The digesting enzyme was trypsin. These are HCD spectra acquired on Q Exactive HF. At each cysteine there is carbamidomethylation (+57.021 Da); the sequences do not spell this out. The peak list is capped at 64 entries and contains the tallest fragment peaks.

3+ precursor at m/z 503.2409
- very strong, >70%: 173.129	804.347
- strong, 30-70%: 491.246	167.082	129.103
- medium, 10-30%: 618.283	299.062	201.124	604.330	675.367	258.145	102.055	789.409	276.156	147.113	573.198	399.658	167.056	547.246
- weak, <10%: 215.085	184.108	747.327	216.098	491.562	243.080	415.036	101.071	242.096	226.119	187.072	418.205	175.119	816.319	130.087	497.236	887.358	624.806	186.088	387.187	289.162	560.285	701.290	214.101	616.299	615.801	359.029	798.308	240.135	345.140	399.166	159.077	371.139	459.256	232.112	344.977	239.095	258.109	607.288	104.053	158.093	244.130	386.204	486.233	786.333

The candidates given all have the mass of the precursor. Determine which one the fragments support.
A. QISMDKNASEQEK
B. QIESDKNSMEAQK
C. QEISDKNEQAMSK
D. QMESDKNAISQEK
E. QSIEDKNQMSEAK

Final answer: D, QMESDKNAISQEK.

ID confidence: 0.99
Fragment ions:
mz,ion
491.25,y4
129.10,y1-H2O
604.33,y5
675.37,y6
258.15,y2-H2O
102.06,immonium E
789.41,y7
276.16,y2
147.11,y1
573.20,b5-H2O
243.08,b2-NH3
101.07,a1
242.10,b2-H2O
816.32,b7-NH3
130.09,y1-NH3
497.24,precursor-H2O^3
887.36,b8-NH3
624.81,y11^2
387.19,y3-NH3
560.29,y10^2
701.29,b6-H2O
616.30,y11-NH3^2
615.80,y11-H2O^2
345.14,internal SQE
371.14,b3-H2O
459.26,y8^2
232.11,a2
104.05,immonium M
386.20,y3-H2O